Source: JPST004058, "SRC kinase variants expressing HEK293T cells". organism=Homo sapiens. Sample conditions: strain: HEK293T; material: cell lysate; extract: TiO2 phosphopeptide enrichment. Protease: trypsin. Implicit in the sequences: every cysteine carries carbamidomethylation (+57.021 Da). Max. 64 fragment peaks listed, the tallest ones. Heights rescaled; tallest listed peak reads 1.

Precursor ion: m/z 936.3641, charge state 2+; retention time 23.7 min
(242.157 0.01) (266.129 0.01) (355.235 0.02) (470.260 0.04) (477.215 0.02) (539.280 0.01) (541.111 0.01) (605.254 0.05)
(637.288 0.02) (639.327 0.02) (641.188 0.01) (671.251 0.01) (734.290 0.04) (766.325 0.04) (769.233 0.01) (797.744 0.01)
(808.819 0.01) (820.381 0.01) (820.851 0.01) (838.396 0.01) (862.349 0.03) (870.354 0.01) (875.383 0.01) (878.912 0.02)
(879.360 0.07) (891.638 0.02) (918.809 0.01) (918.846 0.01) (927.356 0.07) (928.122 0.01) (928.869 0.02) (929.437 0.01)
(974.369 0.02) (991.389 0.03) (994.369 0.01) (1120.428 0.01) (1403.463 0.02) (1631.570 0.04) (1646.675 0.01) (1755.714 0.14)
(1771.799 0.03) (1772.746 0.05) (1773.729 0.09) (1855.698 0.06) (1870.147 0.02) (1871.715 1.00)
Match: QLLDS(ph)DEEQEEDEGR - probable, 90%
Elemental formula: C70H111N20O38P
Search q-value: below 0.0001
Observed mass: 1870.714 Da
Order taken from the database: Q1-L3, S5-D6, E11-R15
Marked peaks:
m/z 355.235: b_3
m/z 470.260: b_4
m/z 539.280: b_5-H3PO4
m/z 605.254: y_5
m/z 734.290: y_6
m/z 862.349: y_7
m/z 927.356: parent-H2O++
m/z 974.369: y_8-NH3
m/z 991.389: y_8
m/z 1120.428: y_9
m/z 1871.715: parent